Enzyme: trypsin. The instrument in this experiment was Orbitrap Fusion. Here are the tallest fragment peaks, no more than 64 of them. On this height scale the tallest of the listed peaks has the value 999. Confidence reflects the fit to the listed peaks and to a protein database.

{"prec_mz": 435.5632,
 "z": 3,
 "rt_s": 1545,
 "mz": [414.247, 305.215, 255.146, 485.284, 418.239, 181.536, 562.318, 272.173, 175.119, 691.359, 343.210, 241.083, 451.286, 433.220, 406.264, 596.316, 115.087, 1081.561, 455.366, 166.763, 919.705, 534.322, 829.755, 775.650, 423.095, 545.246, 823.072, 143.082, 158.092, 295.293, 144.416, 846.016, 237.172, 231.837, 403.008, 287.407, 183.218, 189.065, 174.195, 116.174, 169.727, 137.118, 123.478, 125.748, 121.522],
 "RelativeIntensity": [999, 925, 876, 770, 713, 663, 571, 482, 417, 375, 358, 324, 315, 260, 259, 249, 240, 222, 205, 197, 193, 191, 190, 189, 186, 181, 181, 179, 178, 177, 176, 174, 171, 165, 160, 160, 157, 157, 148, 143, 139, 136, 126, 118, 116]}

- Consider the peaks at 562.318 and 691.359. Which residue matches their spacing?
  The gap equals 129.041 and corresponds to glutamate (E), which has a residue mass of 129.043.

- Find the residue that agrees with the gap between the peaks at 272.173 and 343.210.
  They sit 71.037 apart, and that matches alanine (A) (residue mass 71.037).

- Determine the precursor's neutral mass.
  The neutral mass is 1303.668 Da, from (m/z − 1.00728) × 3.

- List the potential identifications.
  - [TMTpro]-EQEEAAAPR	very strong

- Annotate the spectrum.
  115.087 → int. AA-CO
143.082 → int. AA
158.092 → y1-NH3
175.119 → y1
255.146 → y2-NH3
272.173 → y2
305.215 → intact tag
343.210 → y3
406.264 → a1
414.247 → y4
485.284 → y5
534.322 → a2
562.318 → b2
596.316 → y6-H2O
691.359 → b3

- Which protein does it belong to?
  Exocyst complex component 8 (Exoc8, Q6PGF7), residues 282 to 290.

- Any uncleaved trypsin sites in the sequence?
  Missed cleavages: none.

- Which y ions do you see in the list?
  y1, y2, y3, y4 and y5.